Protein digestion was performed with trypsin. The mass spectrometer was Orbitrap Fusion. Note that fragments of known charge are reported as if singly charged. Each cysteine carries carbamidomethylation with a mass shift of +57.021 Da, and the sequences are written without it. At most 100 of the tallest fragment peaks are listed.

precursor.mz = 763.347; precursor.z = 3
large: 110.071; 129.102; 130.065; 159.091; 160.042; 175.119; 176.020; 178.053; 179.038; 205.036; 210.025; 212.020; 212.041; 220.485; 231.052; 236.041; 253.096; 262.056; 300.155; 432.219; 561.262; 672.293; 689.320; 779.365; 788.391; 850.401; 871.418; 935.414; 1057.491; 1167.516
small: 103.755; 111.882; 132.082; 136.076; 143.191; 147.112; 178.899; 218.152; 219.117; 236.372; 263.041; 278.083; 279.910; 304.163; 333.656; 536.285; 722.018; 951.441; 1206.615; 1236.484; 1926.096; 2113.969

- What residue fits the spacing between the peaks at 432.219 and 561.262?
  The observed gap, 129.043, agrees with the residue mass of glutamate (E), 129.043.

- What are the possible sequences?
  LGEVHDGAATTDWM(ox)VQEQER
Assignment confidence: almost certain

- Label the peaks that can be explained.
  159.09 -> Imm-W, 788.39 -> y6, 689.32 -> y5, 1167.52 -> b12, 561.26 -> y4, 175.12 -> y1, 935.41 -> y7, 850.40 -> b9, 779.37 -> b8, 432.22 -> y3, 110.07 -> Imm-H, 300.16 -> b3, 672.29 -> y5-NH3, 951.44 -> b10, 536.29 -> b5, 304.16 -> y2

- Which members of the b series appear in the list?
  b3, b5, b8, b9, b10 and b12.

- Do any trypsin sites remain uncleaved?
  The peptide contains none.